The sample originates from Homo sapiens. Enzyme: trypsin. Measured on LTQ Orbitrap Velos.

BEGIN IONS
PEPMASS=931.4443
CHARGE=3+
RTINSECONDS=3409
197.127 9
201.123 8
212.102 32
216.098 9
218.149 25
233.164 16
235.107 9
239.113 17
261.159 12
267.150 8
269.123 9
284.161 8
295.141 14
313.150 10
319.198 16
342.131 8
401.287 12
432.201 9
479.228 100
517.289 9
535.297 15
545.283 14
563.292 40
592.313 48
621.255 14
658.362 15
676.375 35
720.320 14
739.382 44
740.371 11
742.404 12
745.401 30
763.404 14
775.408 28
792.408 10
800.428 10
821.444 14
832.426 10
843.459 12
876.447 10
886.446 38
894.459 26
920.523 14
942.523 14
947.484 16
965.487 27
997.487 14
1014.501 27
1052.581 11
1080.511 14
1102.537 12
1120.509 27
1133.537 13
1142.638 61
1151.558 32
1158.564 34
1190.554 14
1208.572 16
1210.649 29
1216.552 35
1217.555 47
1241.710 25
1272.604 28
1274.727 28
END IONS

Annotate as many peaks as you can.
201.123 y2-NH3, 212.102 PN internal, 216.098 NT internal, 218.149 y2, 233.164 FI-CO internal, 239.113 b2, 261.159 FI internal, 269.123 GPN internal, 295.141 PNT-H2O internal, 313.150 PNT internal, 319.198 y3, 432.201 b5-H2O, 479.228 y4, 535.297 a6, 545.283 b6-H2O, 563.292 b6, 592.313 y5, 658.362 b7-H2O, 676.375 b7, 739.382 y6, 745.401 b8-H2O, 763.404 b8, 876.447 b9-H2O, 886.446 y7, 894.459 b9, 947.484 b10-H2O, 965.487 b10, 997.487 y8-NH3, 1014.501 y8, 1080.511 b11, 1133.537 b12-H2O, 1151.558 b12, 1158.564 y10, 1190.554 b13-H2O, 1208.572 b13, 1272.604 y11

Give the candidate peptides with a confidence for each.
HTGPGILSMAN[Deamidated]AGPNTNGSQFFIC[Carbamidomethyl]TAK 0.99

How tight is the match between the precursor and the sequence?
From the calculated m/z, 931.4425, an error of +1.9 ppm follows.

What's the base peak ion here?
m/z 479.228 is due to y4, that is, the last 4 residues (CTAK), charge 1+.